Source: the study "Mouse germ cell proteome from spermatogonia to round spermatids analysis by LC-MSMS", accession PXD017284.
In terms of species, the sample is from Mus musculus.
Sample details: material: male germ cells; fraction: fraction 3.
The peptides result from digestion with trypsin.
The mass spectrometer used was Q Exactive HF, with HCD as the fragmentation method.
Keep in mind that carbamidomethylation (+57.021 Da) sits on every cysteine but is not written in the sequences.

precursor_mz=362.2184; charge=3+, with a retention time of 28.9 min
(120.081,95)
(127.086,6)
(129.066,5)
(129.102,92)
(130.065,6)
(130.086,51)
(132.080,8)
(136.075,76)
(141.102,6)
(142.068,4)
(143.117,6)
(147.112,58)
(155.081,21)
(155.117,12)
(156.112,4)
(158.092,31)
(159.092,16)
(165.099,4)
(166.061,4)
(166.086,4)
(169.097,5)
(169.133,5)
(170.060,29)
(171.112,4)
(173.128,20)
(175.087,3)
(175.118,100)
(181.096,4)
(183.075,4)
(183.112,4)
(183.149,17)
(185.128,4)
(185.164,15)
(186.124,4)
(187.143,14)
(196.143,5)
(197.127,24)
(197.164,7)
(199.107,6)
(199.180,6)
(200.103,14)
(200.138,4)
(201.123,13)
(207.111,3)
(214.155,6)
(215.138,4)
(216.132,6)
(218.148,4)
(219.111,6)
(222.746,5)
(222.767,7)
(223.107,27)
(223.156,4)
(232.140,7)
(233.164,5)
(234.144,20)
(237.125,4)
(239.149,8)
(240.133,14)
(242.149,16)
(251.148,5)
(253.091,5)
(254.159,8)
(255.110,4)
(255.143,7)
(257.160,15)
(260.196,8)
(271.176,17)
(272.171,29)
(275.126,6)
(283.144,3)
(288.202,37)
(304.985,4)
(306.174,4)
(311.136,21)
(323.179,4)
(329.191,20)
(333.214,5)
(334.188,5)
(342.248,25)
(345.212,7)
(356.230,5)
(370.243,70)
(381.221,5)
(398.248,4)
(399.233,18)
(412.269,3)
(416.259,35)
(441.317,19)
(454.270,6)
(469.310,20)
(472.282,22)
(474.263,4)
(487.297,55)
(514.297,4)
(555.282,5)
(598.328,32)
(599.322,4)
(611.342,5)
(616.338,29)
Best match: KGALVEAQLR
Certainty: confident, 99%
Not ruled out: none
Molecular formula: C47H85N15O14
Monoisotopic mass: 1083.6400 Da
Share of listed intensity explained: 41%
Taxon: Mus musculus
Identified fragments: 120.081 is b3-H2O²⁺; 158.092 is y1-NH3; 169.097 is b2-NH3; 175.118 is y1; 186.124 is b2; 239.149 is b3-H2O; 240.133 is b3-NH3; 242.149 is internal GAL; 257.160 is b3; 271.176 is y2-NH3; 288.202 is y2; 342.248 is a4; 370.243 is b4; 398.248 is y3-H2O; 416.259 is y3; 441.317 is a5; 469.310 is b5; 487.297 is y4; 598.328 is y5-H2O; 616.338 is y5